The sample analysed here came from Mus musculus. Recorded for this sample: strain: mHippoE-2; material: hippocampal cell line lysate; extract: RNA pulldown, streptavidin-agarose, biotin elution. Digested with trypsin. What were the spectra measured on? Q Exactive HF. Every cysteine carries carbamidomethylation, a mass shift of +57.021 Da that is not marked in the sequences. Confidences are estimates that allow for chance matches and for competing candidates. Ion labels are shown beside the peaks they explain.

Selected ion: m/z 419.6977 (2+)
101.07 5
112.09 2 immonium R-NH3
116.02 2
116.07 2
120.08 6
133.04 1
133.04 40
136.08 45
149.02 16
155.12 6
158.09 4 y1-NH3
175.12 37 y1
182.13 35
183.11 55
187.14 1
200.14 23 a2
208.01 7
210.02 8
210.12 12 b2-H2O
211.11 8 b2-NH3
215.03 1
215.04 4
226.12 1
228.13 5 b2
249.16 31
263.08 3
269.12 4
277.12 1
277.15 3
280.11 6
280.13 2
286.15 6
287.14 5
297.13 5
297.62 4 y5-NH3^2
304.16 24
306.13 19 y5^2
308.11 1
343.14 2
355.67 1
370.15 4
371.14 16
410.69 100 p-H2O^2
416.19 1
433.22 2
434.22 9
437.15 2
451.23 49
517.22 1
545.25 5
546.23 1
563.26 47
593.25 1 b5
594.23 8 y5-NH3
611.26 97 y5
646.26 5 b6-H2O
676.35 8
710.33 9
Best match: NLM[Oxidation]AM[Oxidation]AR, fair